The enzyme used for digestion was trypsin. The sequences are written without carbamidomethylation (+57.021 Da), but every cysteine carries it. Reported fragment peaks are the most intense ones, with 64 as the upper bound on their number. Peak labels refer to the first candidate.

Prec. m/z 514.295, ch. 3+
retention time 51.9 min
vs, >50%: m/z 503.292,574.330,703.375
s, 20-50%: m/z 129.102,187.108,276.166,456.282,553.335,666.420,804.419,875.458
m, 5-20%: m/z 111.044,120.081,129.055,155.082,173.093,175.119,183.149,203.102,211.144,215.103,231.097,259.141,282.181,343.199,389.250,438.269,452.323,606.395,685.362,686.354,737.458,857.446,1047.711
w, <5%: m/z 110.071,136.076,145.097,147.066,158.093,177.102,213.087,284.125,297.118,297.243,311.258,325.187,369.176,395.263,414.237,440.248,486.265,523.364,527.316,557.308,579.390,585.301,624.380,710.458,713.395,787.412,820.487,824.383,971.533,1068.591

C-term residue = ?
Arginine [R].

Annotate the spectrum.
- 175.119: y1
- 276.166: y2
- 389.250: y3
- 503.292: y4
- 574.330: y5
- 703.375: y6
- 804.419: y7
- 875.458: y8
- 215.103: b2
- 343.199: b3
- 456.282: b4
- 553.335: b5
- 666.420: b6
- 737.458: b7
- 158.093: y1-NH3
- 259.141: y2-NH3
- 486.265: y4-NH3
- 557.308: y5-NH3
- 685.362: y6-H2O
- 686.354: y6-NH3
- 857.446: y8-H2O
- 325.187: b3-H2O
- 438.269: b4-H2O
- 820.487: b8-H2O
- 187.108: a2
- 145.097: internal AT-CO
- 155.082: internal AT-H2O
- 173.093: internal AT
- 183.149: internal LP-CO
- 203.102: internal TE-CO
- 211.144: internal LP
- 213.087: internal TE-H2O
- 231.097: internal TE
- 282.181: internal PIA
- 395.263: internal LPIA
- 452.323: internal KLPI

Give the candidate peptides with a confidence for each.
1. DVKLPIATEANITR | 0.99

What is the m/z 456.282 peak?
The peak at m/z 456.282 comes from b4, that is, the first 4 residues (DVKL), charge 1+.

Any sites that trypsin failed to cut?
The count is 1, after K3.

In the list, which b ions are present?
b2, b3, b4, b5, b6 and b7.

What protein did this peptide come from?
Uncharacterized protein (SMACR_04066, A0A8S8ZYB1), residues 3420 to 3433.